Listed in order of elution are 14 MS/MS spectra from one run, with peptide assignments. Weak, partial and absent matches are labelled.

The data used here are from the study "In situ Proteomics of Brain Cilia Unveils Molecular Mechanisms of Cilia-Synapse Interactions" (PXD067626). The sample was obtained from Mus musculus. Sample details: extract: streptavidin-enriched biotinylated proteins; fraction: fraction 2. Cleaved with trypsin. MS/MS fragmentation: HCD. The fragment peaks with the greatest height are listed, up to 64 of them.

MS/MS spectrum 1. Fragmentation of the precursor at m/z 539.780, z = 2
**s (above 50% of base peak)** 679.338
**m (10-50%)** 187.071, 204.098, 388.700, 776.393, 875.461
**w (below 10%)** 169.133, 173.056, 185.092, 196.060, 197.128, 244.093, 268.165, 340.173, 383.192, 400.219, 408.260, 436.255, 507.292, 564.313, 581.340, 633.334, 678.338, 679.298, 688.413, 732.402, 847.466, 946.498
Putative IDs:
1. [+304.2071]-MAGDPVAN, probability 0.99
Chemical formula: C39[13C]7H76N10[15N]2O15S | Cleavages seen: 7 of 7 | Residues whose order the peaks leave open: none
Fragment ions:
  169.133 PV-CO internal
  173.056 GD internal
  187.071 y2-NH3
  197.128 PV internal
  204.098 y2
  244.093 AGD internal
  268.165 PVA internal
  383.192 y4-NH3
  400.219 y4
  408.260 a1
  436.255 b1
  507.292 b2
  564.313 b3
  679.338 b4
  776.393 b5
  847.466 a6
  875.461 b6
  946.498 b7

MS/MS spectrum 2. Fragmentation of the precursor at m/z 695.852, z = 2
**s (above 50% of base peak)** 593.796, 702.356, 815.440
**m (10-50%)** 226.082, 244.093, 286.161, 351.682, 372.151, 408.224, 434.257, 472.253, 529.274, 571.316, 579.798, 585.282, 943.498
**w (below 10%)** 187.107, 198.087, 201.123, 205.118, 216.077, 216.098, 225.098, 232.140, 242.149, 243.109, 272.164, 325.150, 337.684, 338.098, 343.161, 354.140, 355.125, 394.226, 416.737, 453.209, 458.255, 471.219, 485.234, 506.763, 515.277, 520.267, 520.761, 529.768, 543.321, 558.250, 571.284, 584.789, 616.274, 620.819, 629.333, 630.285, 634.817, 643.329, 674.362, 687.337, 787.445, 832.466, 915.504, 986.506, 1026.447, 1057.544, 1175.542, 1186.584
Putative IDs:
1. [+304.2071]-EHMIQNEVS, probability 0.99
Chemical formula: C52[13C]7H96N14[15N]2O20S | Cleavages seen: 8 of 8 | Residues whose order the peaks leave open: none
Fragment ions:
  187.107 y2-H2O
  205.118 y2
  216.098 NE-CO internal
  226.082 NE-H2O internal
  242.149 IQ internal
  243.109 QN internal
  244.093 NE internal
  325.150 NEV-H2O internal
  343.161 NEV internal
  354.140 QNE-H2O internal
  372.151 QNE internal
  408.224 b4²⁺
  434.257 b1
  471.219 QNEV internal
  472.253 b5²⁺
  485.234 IQNE internal
  520.267 b6-H2O²⁺
  520.761 b6-NH3²⁺
  529.274 b6²⁺
  543.321 a2
  558.250 y5-H2O
  571.316 b2
  584.789 b7-H2O²⁺
  585.282 b7-NH3²⁺
  593.796 b7²⁺
  634.817 b8-NH3²⁺
  643.329 b8²⁺
  674.362 a3
  687.337 parent-NH3²⁺
  702.356 b3
  787.445 a4
  815.440 b4
  915.504 a5
  943.498 b5
  1057.544 b6
  1186.584 b7

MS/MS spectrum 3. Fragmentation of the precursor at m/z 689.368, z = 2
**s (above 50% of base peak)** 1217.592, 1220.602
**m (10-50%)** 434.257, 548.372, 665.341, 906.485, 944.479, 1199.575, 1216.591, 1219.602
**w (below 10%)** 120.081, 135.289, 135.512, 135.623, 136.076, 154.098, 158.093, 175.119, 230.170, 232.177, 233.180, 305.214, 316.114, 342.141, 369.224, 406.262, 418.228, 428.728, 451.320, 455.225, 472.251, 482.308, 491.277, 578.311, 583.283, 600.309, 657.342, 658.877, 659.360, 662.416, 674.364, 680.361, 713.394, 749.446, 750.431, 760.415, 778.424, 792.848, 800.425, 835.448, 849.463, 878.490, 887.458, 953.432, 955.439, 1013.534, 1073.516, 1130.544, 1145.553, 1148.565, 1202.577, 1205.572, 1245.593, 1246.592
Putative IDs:
1. [+304.2071]-EGSSIGAIDS[-18.0106]R, probability 0.60
2. [+304.2071]-EGSSIGAID[-18.0106]SR, probability 0.30
The peaks do not settle the modification site.
Fragment ions, assuming the first:
  158.093 y1-NH3
  175.119 y1
  305.214 intact tag
  342.141 y3-NH3
  406.262 a1
  434.257 b1
  455.225 y4-NH3
  472.251 y4
  491.277 b2
  578.311 b3
  583.283 y6-NH3
  600.309 y6
  665.341 b4
  680.361 parent-H2O²⁺
  713.394 y7
  750.431 a5
  760.415 b5-H2O
  778.424 b5
  800.425 y8
  835.448 b6
  878.490 a7
  887.458 y9
  906.485 b7
  944.479 y10

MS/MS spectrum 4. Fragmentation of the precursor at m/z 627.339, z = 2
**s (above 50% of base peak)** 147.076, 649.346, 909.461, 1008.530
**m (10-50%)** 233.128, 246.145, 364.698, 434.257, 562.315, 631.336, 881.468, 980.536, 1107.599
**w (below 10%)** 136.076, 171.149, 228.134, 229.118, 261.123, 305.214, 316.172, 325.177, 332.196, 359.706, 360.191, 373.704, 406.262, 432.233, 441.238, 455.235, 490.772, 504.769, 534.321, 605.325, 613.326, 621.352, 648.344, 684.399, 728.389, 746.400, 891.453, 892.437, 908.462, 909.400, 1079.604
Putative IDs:
1. [+304.2071]-EQSPYVVQ, probability 0.99
Chemical formula: C50[13C]7H89N11[15N]2O18 | Cleavages seen: 7 of 7 | Residues whose order the peaks leave open: none
Fragment ions:
  136.076 immonium Y
  147.076 y1
  228.134 y2-H2O
  229.118 y2-NH3
  233.128 PY-CO internal
  246.145 y2
  261.123 PY internal
  305.214 intact tag
  360.191 PYV internal
  406.262 a1
  434.257 b1
  534.321 a2
  562.315 b2
  605.325 y5
  621.352 a3
  631.336 b3-H2O
  649.346 b3
  728.389 b4-H2O
  746.400 b4
  881.468 a5
  891.453 b5-H2O
  892.437 b5-NH3
  909.461 b5
  980.536 a6
  1008.530 b6
  1079.604 a7
  1107.599 b7

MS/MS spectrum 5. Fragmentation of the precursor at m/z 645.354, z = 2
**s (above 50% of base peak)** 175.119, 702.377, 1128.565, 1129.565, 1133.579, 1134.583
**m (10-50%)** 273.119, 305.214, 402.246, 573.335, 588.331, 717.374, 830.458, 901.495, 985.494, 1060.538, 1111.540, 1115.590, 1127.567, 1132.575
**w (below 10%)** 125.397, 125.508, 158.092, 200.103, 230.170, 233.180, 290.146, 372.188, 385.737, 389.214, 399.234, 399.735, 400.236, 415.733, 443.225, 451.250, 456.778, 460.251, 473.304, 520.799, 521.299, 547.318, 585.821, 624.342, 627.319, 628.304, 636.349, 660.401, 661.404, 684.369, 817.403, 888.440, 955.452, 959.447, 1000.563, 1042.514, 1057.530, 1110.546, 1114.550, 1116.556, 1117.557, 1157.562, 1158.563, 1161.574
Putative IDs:
1. [+304.2071]-PADEIAVDR, probability 0.99
Chemical formula: C49[13C]7H93N13[15N]2O19 | Cleavages seen: 8 of 8 | Residues whose order the peaks leave open: none
Fragment ions:
  158.092 y1-NH3
  175.119 y1
  273.119 y2-NH3
  290.146 y2
  305.214 intact tag
  372.188 y3-NH3
  389.214 y3
  443.225 y4-NH3
  460.251 y4
  473.304 b2
  573.335 y5
  588.331 b3
  636.349 parent-H2O²⁺
  684.369 y6-H2O
  702.377 y6
  717.374 b4
  817.403 y7
  830.458 b5
  888.440 y8
  901.495 b6
  1000.563 b7
  1115.590 b8

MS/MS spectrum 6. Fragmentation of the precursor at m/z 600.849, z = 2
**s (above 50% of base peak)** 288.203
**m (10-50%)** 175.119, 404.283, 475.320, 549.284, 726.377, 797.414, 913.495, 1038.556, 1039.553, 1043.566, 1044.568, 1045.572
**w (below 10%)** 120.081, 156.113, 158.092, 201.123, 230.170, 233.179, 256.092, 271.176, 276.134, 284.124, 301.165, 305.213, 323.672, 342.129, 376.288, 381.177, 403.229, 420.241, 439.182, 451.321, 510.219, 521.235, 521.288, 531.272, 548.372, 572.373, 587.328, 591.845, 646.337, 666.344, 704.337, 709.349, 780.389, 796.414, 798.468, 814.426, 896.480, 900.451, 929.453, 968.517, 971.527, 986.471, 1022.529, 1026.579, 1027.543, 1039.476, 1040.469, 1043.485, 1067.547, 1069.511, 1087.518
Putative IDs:
1. [+304.2071]-VAPPEDLR, probability 0.99
Chemical formula: C47[13C]7H90N12[15N]2O16 | Cleavages seen: 6 of 7 | Residues whose order the peaks leave open: P4-E5
Fragment ions:
  158.092 y1-NH3
  175.119 y1
  271.176 y2-NH3
  288.203 y2
  305.213 intact tag
  342.129 PED internal
  376.288 a1
  403.229 y3
  404.283 b1
  439.182 PPED internal
  475.320 b2
  572.373 b3
  591.845 parent-H2O²⁺
  709.349 y6-NH3
  726.377 y6
  780.389 y7-NH3
  797.414 y7
  798.468 b5
  913.495 b6
  1026.579 b7

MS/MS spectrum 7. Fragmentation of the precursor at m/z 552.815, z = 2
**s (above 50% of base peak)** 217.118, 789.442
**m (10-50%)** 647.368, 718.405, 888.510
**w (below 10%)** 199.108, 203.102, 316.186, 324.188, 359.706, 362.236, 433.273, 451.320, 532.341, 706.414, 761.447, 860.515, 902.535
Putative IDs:
1. [+304.2071]-GAVDAAVPT, probability 0.99
Chemical formula: C42[13C]7H82N10[15N]2O16 | Cleavages seen: 7 of 8 | Residues whose order the peaks leave open: P8-T9
Fragment ions:
  199.108 y2-H2O
  217.118 y2
  316.186 y3
  362.236 b1
  433.273 b2
  532.341 b3
  647.368 b4
  718.405 b5
  761.447 a6
  789.442 b6
  860.515 a7
  888.510 b7

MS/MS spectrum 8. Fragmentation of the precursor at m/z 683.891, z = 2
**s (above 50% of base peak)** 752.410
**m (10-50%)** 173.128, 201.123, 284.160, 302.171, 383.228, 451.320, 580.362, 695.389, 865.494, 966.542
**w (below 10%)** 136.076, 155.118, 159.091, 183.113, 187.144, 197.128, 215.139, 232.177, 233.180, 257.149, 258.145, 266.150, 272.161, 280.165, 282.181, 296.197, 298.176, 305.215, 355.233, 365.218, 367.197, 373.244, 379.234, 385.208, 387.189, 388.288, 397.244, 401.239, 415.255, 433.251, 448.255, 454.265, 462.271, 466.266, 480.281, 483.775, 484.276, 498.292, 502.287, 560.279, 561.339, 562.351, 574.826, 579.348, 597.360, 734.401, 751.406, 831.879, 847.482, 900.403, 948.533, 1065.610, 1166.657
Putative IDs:
1. TVTVTLGDEK[+304.2071], probability 0.99
Chemical formula: C53[13C]7H104N12[15N]2O21 | Cleavages seen: 8 of 9 | Residues whose order the peaks leave open: T1-V2
Fragment ions:
  173.128 a2
  183.113 b2-H2O
  187.144 TL-CO internal
  197.128 TL-H2O internal
  201.123 b2
  215.139 TL internal
  272.161 TLG internal
  284.160 b3-H2O
  302.171 b3
  305.215 intact tag
  373.244 a4
  383.228 b4-H2O
  387.189 TLGD internal
  401.239 b4
  415.255 TVTL internal
  433.251 y5²⁺
  451.320 y1
  483.775 y6²⁺
  484.276 b5-H2O
  502.287 b5
  562.351 y2-H2O
  574.826 y8-H2O²⁺
  580.362 y2
  597.360 b6-H2O
  695.389 y3
  734.401 y4-H2O
  752.410 y4
  847.482 y5-H2O
  865.494 y5
  948.533 y6-H2O
  966.542 y6
  1065.610 y7
  1166.657 y8

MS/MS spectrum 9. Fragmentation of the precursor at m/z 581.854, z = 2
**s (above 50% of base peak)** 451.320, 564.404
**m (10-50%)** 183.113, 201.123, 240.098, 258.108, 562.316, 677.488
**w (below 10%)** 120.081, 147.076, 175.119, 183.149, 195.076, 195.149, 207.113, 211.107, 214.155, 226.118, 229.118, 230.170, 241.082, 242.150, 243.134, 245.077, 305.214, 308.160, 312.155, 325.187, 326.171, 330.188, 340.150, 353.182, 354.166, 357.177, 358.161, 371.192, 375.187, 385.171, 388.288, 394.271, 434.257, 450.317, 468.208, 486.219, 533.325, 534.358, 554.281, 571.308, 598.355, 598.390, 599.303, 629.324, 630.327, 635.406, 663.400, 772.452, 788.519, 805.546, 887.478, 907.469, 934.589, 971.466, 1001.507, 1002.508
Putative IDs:
1. EVEQLIK[+304.2071], probability 0.98
Chemical formula: C46[13C]7H92N10[15N]2O16 | Cleavages seen: 5 of 6 | Residues whose order the peaks leave open: E1-V2
Fragment ions:
  201.123 a2
  211.107 b2-H2O
  214.155 QL-CO internal
  229.118 b2
  240.098 EQ-H2O internal
  242.150 QL internal
  258.108 EQ internal
  305.214 intact tag
  340.150 b3-H2O
  353.182 EQL-H2O internal
  357.177 VEQ internal
  358.161 b3
  371.192 EQL internal
  451.320 y1
  468.208 b4-H2O
  486.219 b4
  564.404 y2
  571.308 a5
  599.303 b5
  677.488 y3
  788.519 y4-NH3
  805.546 y4
  934.589 y5

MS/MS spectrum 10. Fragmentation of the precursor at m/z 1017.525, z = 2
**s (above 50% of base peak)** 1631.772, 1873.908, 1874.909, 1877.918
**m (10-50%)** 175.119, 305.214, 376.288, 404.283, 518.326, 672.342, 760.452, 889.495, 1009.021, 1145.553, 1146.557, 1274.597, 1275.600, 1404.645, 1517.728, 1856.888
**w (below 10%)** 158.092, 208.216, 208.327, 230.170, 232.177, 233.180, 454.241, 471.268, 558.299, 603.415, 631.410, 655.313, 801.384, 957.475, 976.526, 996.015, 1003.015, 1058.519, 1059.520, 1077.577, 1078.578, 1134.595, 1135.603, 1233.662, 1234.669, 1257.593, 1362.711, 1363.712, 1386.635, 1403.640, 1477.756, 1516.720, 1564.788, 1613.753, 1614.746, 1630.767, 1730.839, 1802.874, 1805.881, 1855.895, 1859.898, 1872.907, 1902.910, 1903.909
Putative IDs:
1. [+304.2071]-VNLEESTGVENSPAGAR, probability 0.99
Chemical formula: C78[13C]7H141N23[15N]2O32 | Cleavages seen: 13 of 16 | Residues whose order the peaks leave open: P13-A16
Fragment ions:
  158.092 y1-NH3
  175.119 y1
  305.214 intact tag
  376.288 a1
  404.283 b1
  454.241 y5-NH3
  471.268 y5
  518.326 b2
  558.299 y6
  603.415 a3
  631.410 b3
  655.313 y7-NH3
  672.342 y7
  760.452 b4
  801.384 y8
  889.495 b5
  957.475 y10
  976.526 b6
  1058.519 y11
  1059.520 y11 M+1
  1077.577 b7
  1078.578 b7 M+1
  1134.595 b8
  1135.603 b8 M+1
  1145.553 y12
  1146.557 y12 M+1
  1233.662 b9
  1274.597 y13
  1362.711 b10
  1403.640 y14
  1516.720 y15
  1613.753 y16-NH3
  1630.767 y16

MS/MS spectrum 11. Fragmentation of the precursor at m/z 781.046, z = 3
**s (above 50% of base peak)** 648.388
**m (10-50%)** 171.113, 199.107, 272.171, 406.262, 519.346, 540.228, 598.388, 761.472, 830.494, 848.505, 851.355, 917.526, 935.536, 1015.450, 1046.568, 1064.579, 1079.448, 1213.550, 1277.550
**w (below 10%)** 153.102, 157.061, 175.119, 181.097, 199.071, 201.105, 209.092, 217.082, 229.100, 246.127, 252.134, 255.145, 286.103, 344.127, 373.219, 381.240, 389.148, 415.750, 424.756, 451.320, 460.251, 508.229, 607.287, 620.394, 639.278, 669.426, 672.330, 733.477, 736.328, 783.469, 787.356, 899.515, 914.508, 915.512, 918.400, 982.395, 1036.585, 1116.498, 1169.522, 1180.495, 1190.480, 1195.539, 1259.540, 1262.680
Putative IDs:
1. [+304.2071]-TIEISSEPTPMDEM[+15.9949]STPR, probability 0.99
Chemical formula: C91[13C]7H162N22[15N]2O37S2 | Cleavages seen: 17 of 17 | Residues whose order the peaks leave open: none
Fragment ions:
  171.113 PT-CO internal
  175.119 y1
  181.097 PT-H2O internal
  199.071 SE-H2O internal
  199.107 PT internal
  201.105 PM-CO internal
  217.082 SE internal
  229.100 PM internal
  255.145 y2-NH3
  272.171 y2
  344.127 PMD internal
  373.219 y3
  406.262 b1
  460.251 y4
  508.229 y9-CH4SO²⁺
  519.346 b2
  540.228 y9²⁺
  607.287 y5
  620.394 a3
  639.278 y11²⁺
  648.388 b3
  672.330 y6-CH4SO
  733.477 a4
  736.328 y6
  761.472 b4
  787.356 y7-CH4SO
  830.494 b5-H2O
  848.505 b5
  851.355 y7
  917.526 b6-H2O
  918.400 y8-CH4SO
  935.536 b6
  982.395 y8
  1015.450 y9-CH4SO
  1036.585 a7
  1046.568 b7-H2O
  1064.579 b7
  1079.448 y9
  1116.498 y10-CH4SO
  1180.495 y10
  1213.550 y11-CH4SO
  1259.540 y11-H2O
  1262.680 b9
  1277.550 y11

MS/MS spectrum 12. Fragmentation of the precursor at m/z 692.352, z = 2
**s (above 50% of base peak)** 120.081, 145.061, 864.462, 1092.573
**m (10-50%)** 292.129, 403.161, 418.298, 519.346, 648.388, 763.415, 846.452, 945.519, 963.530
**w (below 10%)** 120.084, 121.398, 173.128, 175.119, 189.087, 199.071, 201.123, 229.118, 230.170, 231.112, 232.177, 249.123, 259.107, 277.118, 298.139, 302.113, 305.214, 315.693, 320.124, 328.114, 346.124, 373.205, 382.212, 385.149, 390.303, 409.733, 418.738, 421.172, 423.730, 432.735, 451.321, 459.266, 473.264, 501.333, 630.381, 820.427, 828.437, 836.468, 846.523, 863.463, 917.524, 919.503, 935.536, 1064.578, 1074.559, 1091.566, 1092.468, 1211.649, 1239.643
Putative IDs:
1. [+304.2071]-ITEDTVEFGS[-18.0106], probability 0.90
Chemical formula: C55[13C]7H95N11[15N]2O22 | Cleavages seen: 8 of 9 | Residues whose order the peaks leave open: G9-S10
Fragment ions:
  120.081 immonium F
  145.061 y2
  173.128 TV-CO internal
  201.123 TV internal
  229.118 VE internal
  249.123 EF-CO internal
  259.107 EF-H2O internal
  277.118 EF internal
  292.129 y3
  305.214 intact tag
  328.114 TED-H2O internal
  346.124 TED internal
  390.303 a1
  403.161 y4-H2O
  418.298 b1
  421.172 y4
  501.333 b2-H2O
  519.346 b2
  630.381 b3-H2O
  648.388 b3
  763.415 b4
  836.468 a5
  846.452 b5-H2O
  864.462 b5
  935.536 a6
  945.519 b6-H2O
  963.530 b6
  1064.578 a7
  1074.559 b7-H2O
  1092.573 b7
  1211.649 a8
  1239.643 b8

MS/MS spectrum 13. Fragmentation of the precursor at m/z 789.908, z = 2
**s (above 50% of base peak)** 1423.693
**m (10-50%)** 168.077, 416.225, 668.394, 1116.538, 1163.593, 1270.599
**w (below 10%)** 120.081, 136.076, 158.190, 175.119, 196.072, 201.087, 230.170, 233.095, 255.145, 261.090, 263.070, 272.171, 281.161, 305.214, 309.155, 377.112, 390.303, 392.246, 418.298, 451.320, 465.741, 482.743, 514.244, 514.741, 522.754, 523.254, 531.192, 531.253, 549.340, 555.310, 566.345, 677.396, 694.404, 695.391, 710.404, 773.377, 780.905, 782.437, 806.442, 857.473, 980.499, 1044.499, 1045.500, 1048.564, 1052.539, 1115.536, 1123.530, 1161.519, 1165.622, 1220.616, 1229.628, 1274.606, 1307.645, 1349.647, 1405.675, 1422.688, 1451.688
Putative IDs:
1. [+304.2071]-LMQELEDGSPR, probability 0.99
Chemical formula: C60[13C]7H112N16[15N]2O23S | Cleavages seen: 9 of 10 | Residues whose order the peaks leave open: L5-E6
Fragment ions:
  175.119 y1
  255.145 y2-NH3
  272.171 y2
  305.214 intact tag
  390.303 a1
  416.225 y4
  418.298 b1
  531.253 y5
  549.340 b2
  677.396 b3
  773.377 y7
  780.905 parent-H2O²⁺
  806.442 b4
  1048.564 b6
  1161.519 y10
  1163.593 b7
  1220.616 b8
  1307.645 b9

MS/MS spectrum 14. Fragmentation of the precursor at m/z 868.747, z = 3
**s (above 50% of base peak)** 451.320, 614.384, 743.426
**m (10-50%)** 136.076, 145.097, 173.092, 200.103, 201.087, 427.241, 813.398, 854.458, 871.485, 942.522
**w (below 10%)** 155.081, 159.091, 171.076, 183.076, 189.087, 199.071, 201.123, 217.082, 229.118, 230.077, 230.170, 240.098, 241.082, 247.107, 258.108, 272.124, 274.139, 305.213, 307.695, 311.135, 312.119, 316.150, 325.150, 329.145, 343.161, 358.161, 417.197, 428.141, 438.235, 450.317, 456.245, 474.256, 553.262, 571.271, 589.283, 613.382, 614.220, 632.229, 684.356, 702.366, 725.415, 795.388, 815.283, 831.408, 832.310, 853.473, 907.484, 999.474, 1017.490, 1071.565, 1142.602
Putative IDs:
1. TATSLDLEWDNSEAEAQEYK[+304.2071], probability 0.99
Chemical formula: C106[13C]7H171N25[15N]2O43 | Cleavages seen: 14 of 19 | Residues whose order the peaks leave open: T1-A2, S4-L5, D10-E13
Fragment ions:
  136.076 immonium Y
  145.097 a2
  155.081 b2-H2O
  159.091 immonium W
  171.076 TS-H2O internal
  173.092 b2
  183.076 EA-H2O internal
  189.087 TS internal
  199.071 SE-H2O internal
  200.103 AQ internal
  201.087 EA internal
  201.123 SL internal
  217.082 SE internal
  229.118 LD internal
  230.077 DN internal
  240.098 QE-H2O internal
  258.108 QE internal
  272.124 AEA internal
  274.139 b3
  305.213 intact tag
  307.695 y2²⁺
  311.135 EAQ-H2O internal
  316.150 SLD internal
  329.145 EAQ internal
  343.161 b4-H2O
  358.161 DLE internal
  417.197 TSLD internal
  427.241 y4-H2O²⁺
  451.320 y1
  456.245 b5-H2O
  474.256 b5
  571.271 b6-H2O
  589.283 b6
  614.384 y2
  684.356 b7-H2O
  702.366 b7
  725.415 y3-H2O
  743.426 y3
  813.398 b8-H2O
  831.408 b8
  853.473 y4-H2O
  854.458 y4-NH3
  871.485 y4
  942.522 y5
  999.474 b9-H2O
  1017.490 b9
  1071.565 y6
  1142.602 y7